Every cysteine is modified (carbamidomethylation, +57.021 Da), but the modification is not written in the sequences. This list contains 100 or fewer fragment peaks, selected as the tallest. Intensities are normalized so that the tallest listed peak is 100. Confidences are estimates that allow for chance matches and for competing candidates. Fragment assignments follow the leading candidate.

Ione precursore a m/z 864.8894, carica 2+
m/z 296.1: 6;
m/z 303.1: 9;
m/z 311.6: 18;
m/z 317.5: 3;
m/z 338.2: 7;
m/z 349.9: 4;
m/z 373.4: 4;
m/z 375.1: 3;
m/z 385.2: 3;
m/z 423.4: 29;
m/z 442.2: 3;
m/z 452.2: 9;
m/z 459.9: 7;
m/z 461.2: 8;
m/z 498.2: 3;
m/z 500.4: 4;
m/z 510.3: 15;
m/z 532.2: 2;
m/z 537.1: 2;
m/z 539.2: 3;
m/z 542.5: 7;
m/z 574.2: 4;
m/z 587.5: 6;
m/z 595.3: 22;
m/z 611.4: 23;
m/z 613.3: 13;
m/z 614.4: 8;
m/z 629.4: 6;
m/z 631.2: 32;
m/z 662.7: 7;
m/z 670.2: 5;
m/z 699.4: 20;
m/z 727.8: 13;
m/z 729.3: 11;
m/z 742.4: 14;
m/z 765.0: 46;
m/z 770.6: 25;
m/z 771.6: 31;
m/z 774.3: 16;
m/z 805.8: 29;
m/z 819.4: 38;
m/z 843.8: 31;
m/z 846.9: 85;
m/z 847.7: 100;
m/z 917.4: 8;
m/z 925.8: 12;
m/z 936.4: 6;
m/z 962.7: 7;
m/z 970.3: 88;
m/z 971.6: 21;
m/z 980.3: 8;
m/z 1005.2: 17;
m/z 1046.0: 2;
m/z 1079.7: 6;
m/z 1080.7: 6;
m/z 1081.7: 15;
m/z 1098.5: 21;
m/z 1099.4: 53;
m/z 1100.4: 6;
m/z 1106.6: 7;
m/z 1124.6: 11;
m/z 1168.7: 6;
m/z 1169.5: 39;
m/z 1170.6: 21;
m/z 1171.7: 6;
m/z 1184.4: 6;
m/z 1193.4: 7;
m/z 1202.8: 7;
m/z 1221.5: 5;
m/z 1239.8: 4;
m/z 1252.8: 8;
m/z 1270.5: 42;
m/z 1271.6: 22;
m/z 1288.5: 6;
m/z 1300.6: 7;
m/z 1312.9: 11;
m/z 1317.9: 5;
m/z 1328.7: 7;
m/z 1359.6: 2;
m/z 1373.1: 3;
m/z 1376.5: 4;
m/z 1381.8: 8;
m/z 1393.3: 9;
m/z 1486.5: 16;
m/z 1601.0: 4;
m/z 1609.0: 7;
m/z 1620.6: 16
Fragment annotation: 423.4 is y4, 510.3 is y5, 611.4 is y6, 970.3 is y9, 1098.5 is y10, 1169.5 is y11, 1270.5 is y12, 631.2 is b6, 1393.3 is b13, 613.3 is b6-H2O, 742.4 is b7-NH3, 1288.5 is b12-H2O, 1376.5 is b13-NH3, 532.2 is a5, 1170.6 is y11 M+1, 1271.6 is y12 M+1
Peptide call: ETVETAQDDETSSQGK(+4)
P(correct): 99%
Backbone bonds with an ion: 8 of 15; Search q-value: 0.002; From protein: Dedicator of cytokinesis protein 11 (DOCK11, Q5JSL3); Neutral mass: 1727.764 Da

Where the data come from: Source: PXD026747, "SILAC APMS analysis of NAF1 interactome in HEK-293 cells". The sample was obtained from Homo sapiens. Affinity purification of GFP-tagged H/ACA RNP proteins (NAF1, NHP2, GAR1) from inducible HEK293 cells with SILAC labelling against control cells without the tagged protein. The aim is to map the interactome and the assembly intermediates of box H/ACA RNPs. Sample conditions: strain: Flp-In T-REx 293; material: cells; time: 3 h induction. The protease used was trypsin. Spectrometer: LTQ Orbitrap Elite. Fragment m/z values are accurate only to about 0.5.